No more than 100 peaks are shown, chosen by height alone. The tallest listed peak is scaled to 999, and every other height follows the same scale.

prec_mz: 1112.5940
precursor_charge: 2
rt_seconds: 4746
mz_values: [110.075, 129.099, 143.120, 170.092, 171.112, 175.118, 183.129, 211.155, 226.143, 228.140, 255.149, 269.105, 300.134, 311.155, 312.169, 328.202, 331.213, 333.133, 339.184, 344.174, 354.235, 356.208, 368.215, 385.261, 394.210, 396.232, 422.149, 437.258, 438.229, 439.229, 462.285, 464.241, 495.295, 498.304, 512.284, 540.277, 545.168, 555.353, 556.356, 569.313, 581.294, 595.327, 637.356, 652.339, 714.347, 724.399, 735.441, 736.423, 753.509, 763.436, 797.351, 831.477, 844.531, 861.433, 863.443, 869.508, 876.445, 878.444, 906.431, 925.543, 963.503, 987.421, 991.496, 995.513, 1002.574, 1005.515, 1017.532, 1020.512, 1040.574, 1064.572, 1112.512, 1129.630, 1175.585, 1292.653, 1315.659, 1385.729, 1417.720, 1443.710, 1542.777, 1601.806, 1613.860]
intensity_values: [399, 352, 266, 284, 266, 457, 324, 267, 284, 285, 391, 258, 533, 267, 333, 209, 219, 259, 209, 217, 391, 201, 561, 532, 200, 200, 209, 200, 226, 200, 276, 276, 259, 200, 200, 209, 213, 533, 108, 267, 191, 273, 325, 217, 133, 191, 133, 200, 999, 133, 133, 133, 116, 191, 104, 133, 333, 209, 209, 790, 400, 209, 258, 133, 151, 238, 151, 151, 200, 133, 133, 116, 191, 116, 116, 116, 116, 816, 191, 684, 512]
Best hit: LGGVGLNAVAGSGMDGDVVGIPIR
Conf.: high
Other possibilities: none in contention
Chemical formula: C95H162N28O31S
Calculated mass: 2223.1682 Da
Share of listed intensity explained: 27%
Bond coverage: 11 of 23
Protein match: UDP-N-acetylglucosamine--N-acetylmuramyl-(pentapeptide) pyrophosphoryl-undecaprenol N-acetylglucosamine transferase (murG, Q8NNN5)
Taxon: Corynebacterium glutamicum
Neutral mass: 2223.173 Da
Peak assignments: 175.118 y1 | 385.261 y3 | 555.353 y5 | 753.509 y7 | 925.543 y9 | 1040.574 y10 | 1315.659 y13 | 1443.710 y15 | 1542.777 y16 | 1613.860 y17 | 171.112 b2 | 763.436 b9-H2O | 143.120 a2 | 556.356 y5 M+1

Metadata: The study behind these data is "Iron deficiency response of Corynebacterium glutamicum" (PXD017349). Species sampled: Corynebacterium glutamicum ATCC 13032. The study examines how the soil bacterium Corynebacterium glutamicum adjusts its proteome to iron limitation during growth in glucose minimal medium. Wild-type cells were grown with regular (36 µM) or low (1 µM) iron in biological triplicates, with technical replicates, and harvested in late exponential phase. They were analysed by shotgun nanoLC-MS/MS and SWATH-MS quantification. Sample conditions: strain: ATCC 13032; genotype: wild type; material: cells; medium: glucose minimal medium; time: late exponential phase; treatment: regular iron; dose: 36 µM iron. Protease for the digest: trypsin. Measurements were performed with TripleTOF 6600 as the instrument.